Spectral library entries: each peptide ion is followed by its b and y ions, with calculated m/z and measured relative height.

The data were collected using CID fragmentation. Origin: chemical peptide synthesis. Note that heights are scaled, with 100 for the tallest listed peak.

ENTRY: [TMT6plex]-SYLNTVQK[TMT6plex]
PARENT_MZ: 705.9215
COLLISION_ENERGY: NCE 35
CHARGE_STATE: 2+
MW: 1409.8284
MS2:
#1 317.202 32 (b(1))
#2 376.276 67 (y(1))
#3 480.266 63 (b(2))
#4 504.334 100 (y(2))
#5 547.824 2 (y(7) 2+)
#6 593.350 78 (b(3))
#7 603.403 51 (y(3))
#8 707.393 1 (b(4))
#9 808.440 49 (b(5))
#10 818.493 84 (y(5))
#11 907.509 60 (b(6))
#12 931.577 53 (y(6))
#13 1035.567 47 (b(7))
#14 1094.641 41 (y(7))
END

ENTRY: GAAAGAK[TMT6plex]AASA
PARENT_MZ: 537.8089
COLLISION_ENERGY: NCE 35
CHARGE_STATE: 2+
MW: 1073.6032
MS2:
#1 177.087 1 (y(2))
#2 200.103 7 (b(3))
#3 248.124 3 (y(3))
#4 271.140 2 (b(4))
#5 319.161 3 (y(4))
#6 328.162 6 (b(5))
#7 378.732 4 (b(7) 2+)
#8 399.199 5 (b(6))
#9 402.742 3 (y(7) 2+)
#10 414.250 21 (b(8) 2+)
#11 438.261 10 (y(8) 2+)
#12 449.769 71 (b(9) 2+)
#13 473.780 7 (y(9) 2+)
#14 493.285 100 (b(10) 2+)
#15 509.298 3 (y(10) 2+)
#16 676.419 7 (y(5))
#17 747.456 4 (y(6))
#18 756.457 10 (b(7))
#19 804.478 8 (y(7))
#20 827.494 6 (b(8))
#21 875.515 1 (y(8))
#22 898.531 3 (b(9))
END

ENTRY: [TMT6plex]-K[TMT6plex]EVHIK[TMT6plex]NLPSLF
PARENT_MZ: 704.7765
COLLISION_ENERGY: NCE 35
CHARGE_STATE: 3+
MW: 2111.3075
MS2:
#1 279.170 4 (y(2))
#2 294.218 4 (b(1) 2+)
#3 358.739 22 (b(2) 2+)
#4 408.273 20 (b(3) 2+)
#5 463.255 33 (y(4))
#6 476.803 39 (b(4) 2+)
#7 524.324 2 (y(7) 2+)
#8 533.345 24 (b(5) 2+)
#9 576.339 6 (y(5))
#10 580.866 4 (y(8) 2+)
#11 587.428 16 (b(1))
#12 649.395 73 (y(9) 2+)
#13 690.382 22 (y(6))
#14 711.974 12 (b(6) 2+)
#15 716.471 24 (b(2))
#16 768.995 37 (b(7) 2+)
#17 815.539 12 (b(3))
#18 825.537 100 (b(8) 2+)
#19 874.063 4 (b(9) 2+)
#20 917.580 12 (b(10) 2+)
#21 952.598 8 (b(4))
#22 974.122 6 (b(11) 2+)
#23 1047.640 16 (y(7))
#24 1065.682 4 (b(5))
#25 1160.724 10 (y(8))
#26 1297.783 4 (y(9))
END

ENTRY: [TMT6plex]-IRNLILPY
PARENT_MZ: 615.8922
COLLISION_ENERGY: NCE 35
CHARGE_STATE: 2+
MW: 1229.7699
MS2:
#1 279.134 67 (y(2))
#2 343.254 2 (b(1))
#3 363.745 9 (b(4) 2+)
#4 392.218 9 (y(3))
#5 420.287 25 (b(5) 2+)
#6 476.829 61 (b(6) 2+)
#7 499.355 2 (b(2))
#8 525.355 17 (b(7) 2+)
#9 726.482 3 (b(4))
#10 839.566 31 (b(5))
#11 888.530 4 (y(7))
#12 952.651 100 (b(6))
END

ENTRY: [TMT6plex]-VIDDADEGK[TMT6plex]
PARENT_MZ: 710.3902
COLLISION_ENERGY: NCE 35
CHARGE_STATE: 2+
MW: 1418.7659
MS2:
#1 329.239 34 (b(1))
#2 376.276 13 (y(1))
#3 432.219 3 (y(6) 2+)
#4 433.297 42 (y(2))
#5 442.323 19 (b(2))
#6 546.275 1 (y(8) 2+)
#7 557.350 100 (b(3))
#8 562.340 91 (y(3))
#9 672.377 98 (b(4))
#10 677.367 19 (y(4))
#11 743.414 9 (b(5))
#12 748.404 85 (y(5))
#13 858.441 87 (b(6))
#14 863.431 78 (y(6))
#15 978.458 28 (y(7))
#16 987.483 31 (b(7))
#17 1044.505 5 (b(8))
#18 1091.542 43 (y(8))
END

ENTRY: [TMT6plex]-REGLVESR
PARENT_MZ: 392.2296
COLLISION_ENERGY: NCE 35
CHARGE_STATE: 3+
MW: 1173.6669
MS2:
#1 131.579 2 (y(2) 2+)
#2 175.119 4 (y(1))
#3 193.639 3 (b(1) 2+)
#4 245.635 5 (y(4) 2+)
#5 258.161 3 (b(2) 2+)
#6 262.151 51 (y(2))
#7 286.671 3 (b(3) 2+)
#8 302.177 1 (y(5) 2+)
#9 330.687 2 (y(6) 2+)
#10 343.213 6 (b(4) 2+)
#11 457.269 100 (b(6) 2+)
#12 490.262 8 (y(4))
#13 500.785 11 (b(7) 2+)
#14 572.335 1 (b(3))
#15 603.346 1 (y(5))
#16 660.367 2 (y(6))
END

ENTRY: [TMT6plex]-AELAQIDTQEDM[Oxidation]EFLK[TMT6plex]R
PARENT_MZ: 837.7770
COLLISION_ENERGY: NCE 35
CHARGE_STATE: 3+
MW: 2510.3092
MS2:
#1 396.768 25 (y(4) 2+)
#2 430.250 25 (b(2))
#3 534.807 50 (y(6) 2+)
#4 543.334 25 (b(3))
#5 614.371 25 (b(4))
#6 742.430 50 (b(5))
#7 855.514 25 (b(6))
#8 970.541 100 (b(7))
#9 1041.541 25 (y(15) 2+)
#10 1169.106 25 (b(16) 2+)
#11 1443.716 50 (b(11))
END

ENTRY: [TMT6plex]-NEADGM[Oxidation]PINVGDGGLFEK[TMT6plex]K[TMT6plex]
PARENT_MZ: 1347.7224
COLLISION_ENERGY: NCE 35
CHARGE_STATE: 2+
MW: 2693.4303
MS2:
#1 659.320 44 (b(4))
#2 716.341 4 (b(5))
#3 733.534 7 (y(2))
#4 862.576 4 (y(3))
#5 863.377 7 (b(6))
#6 916.538 4 (y(13) 2+)
#7 1009.645 11 (y(4))
#8 1018.566 19 (y(15) 2+)
#9 1073.513 7 (b(8))
#10 1187.556 7 (b(9))
#11 1236.772 100 (y(7))
#12 1286.625 11 (b(10))
#13 1408.820 19 (y(9))
#14 1458.673 48 (b(12))
#15 1507.888 7 (y(10))
#16 1621.931 11 (y(11))
#17 1832.068 22 (y(13))
#18 1832.869 15 (b(16))
END

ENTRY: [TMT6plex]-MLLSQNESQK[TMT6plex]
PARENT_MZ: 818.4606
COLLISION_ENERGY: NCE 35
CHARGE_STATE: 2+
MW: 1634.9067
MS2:
#1 361.211 47 (b(1))
#2 376.276 25 (y(1))
#3 474.295 69 (b(2))
#4 504.334 12 (y(2))
#5 587.379 70 (b(3))
#6 591.366 57 (y(3))
#7 674.411 26 (b(4))
#8 720.409 19 (y(4))
#9 802.469 21 (b(5))
#10 834.452 31 (y(5))
#11 916.512 16 (b(6))
#12 962.510 20 (y(6))
#13 1045.555 38 (b(7))
#14 1049.542 100 (y(7))
#15 1132.587 11 (b(8))
#16 1162.627 55 (y(8))
#17 1260.646 16 (b(9))
#18 1275.711 40 (y(9))
END

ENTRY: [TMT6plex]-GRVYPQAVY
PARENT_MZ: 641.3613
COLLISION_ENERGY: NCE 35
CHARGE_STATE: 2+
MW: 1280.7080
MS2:
#1 281.150 2 (y(2))
#2 353.216 1 (b(4) 2+)
#3 401.742 2 (b(5) 2+)
#4 443.293 3 (b(2))
#5 465.772 22 (b(6) 2+)
#6 480.245 1 (y(4))
#7 501.290 78 (b(7) 2+)
#8 542.361 3 (b(3))
#9 550.824 100 (b(8) 2+)
#10 577.298 6 (y(5))
#11 705.424 8 (b(4))
#12 740.361 2 (y(6))
#13 930.536 5 (b(6))
#14 1001.573 14 (b(7))
#15 1100.641 3 (b(8))
END